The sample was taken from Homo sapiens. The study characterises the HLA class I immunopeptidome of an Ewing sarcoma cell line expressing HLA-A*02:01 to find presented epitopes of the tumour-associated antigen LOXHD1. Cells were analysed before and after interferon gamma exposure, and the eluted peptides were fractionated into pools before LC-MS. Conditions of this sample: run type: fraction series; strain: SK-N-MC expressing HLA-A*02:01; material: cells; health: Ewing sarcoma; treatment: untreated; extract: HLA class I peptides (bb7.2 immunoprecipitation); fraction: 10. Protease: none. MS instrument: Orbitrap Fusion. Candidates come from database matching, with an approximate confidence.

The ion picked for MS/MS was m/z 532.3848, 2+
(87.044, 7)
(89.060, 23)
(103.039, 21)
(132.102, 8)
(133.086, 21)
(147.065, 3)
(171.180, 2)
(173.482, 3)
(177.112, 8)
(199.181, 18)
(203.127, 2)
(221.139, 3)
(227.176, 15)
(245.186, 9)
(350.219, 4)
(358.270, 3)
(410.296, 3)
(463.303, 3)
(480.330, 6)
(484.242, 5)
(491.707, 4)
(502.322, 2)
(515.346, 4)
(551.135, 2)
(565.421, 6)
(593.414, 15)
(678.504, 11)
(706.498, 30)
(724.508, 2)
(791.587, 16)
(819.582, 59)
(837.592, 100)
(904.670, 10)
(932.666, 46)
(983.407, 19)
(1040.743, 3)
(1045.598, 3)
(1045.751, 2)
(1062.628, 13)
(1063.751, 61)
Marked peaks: y1 +L at 132.102; y2 +L at 245.186; y3 +L at 358.270; y7 at 837.592; b2 +LL at 227.176; b4 +PR at 480.330; b5 +L at 593.414; b6 +L at 706.498; b7 +L at 819.582; b7²⁺ at 410.296; b8 +L at 932.666; b4-NH3 at 463.303; a2 at 199.181; a5 at 565.421; a6 at 678.504; a7 at 791.587; a8 at 904.670
Top candidate: LLPRLLLLL (low); or PRLLLLLLL (very low); or LLRPLLLLL (very low); or LPRLLLLLL (very low)
Different peptides fit this precursor.